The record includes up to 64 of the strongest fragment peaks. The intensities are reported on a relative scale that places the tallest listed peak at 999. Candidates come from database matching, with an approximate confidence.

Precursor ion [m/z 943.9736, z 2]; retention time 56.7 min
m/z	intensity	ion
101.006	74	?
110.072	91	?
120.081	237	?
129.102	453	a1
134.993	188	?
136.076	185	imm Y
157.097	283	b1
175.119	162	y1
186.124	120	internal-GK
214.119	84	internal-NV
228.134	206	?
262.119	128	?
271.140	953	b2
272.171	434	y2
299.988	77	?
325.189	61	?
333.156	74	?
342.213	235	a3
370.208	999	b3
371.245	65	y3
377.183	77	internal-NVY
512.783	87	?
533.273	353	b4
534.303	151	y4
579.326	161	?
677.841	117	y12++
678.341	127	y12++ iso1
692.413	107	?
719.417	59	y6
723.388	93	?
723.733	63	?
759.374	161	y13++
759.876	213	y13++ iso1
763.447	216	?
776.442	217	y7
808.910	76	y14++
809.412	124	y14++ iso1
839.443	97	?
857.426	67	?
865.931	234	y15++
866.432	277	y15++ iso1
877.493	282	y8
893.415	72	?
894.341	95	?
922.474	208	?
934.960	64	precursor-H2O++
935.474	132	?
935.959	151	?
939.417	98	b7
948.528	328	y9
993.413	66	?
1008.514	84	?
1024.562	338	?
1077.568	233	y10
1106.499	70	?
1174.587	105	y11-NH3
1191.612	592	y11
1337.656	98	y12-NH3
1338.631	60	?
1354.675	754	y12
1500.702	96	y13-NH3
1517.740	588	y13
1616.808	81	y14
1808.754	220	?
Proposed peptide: (+43.01)-INVYYNEATGGKYVPR
Confidence: 0.99
Elemental formula: C85H127N23O26
Error: +0.2 ppm
Precursor neutral mass: 1885.933 Da
Stretches of unproven order: G11-K12

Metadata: The sample is from Homo sapiens. Conditions of this sample: run type: fraction series; material: ureter tissue; clinical group: healthy; extract: whole tissue protein extract, OFFGel isoelectric focusing prefractionation, tryptic digest; method: Q Exactive, 120 min reversed-phase gradient, DDA; fraction: OFFGel fraction 3. Proteins were proteolysed with trypsin. Fragmentation | HCD.